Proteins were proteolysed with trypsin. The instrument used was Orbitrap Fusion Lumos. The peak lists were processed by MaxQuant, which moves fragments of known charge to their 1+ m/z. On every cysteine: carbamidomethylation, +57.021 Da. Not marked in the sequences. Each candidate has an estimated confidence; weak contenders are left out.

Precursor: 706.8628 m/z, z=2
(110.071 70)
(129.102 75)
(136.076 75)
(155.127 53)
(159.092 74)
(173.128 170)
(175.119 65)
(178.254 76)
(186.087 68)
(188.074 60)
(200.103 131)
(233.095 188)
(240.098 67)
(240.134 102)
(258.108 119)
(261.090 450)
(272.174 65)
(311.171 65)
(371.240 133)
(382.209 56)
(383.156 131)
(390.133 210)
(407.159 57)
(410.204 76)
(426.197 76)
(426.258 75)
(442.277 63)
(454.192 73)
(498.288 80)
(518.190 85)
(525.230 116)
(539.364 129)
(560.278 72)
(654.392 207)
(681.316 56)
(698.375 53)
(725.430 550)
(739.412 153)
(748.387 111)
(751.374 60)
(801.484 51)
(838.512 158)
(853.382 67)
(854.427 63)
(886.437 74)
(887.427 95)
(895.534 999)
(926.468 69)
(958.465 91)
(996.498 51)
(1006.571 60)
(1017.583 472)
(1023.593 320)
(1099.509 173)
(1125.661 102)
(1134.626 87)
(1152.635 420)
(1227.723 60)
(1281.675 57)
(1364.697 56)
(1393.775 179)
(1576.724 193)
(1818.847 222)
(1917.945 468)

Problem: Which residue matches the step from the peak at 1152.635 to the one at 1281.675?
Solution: Delta = 129.040; match: glutamate (E) (residue mass 129.043).

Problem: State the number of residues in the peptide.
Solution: Residues: 13.

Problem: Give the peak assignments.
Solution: y9 = 895.534, y7 = 725.430, b2 = 261.090, y11 = 1152.635, y10 = 1023.593, b3 = 390.133, y6 = 654.392, a2 = 233.095, y8 = 838.512, y5 = 539.364, internal EQ = 258.108, y11-H2O = 1134.626, b4 = 518.190, internal QG = 186.087, internal EQ-H2O = 240.098, y10-NH3 = 1006.571, y12 = 1281.675, y1 = 155.127

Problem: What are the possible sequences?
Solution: MEEQGLADASLLK(+8.01)
Confidence: secure

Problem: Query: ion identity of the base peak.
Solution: Identity of m/z 895.534: y9 - the last 9 residues (GLADASLLK), charge 1+.

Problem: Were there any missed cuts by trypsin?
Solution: Zero.

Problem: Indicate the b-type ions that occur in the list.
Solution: b2, b3 and b4.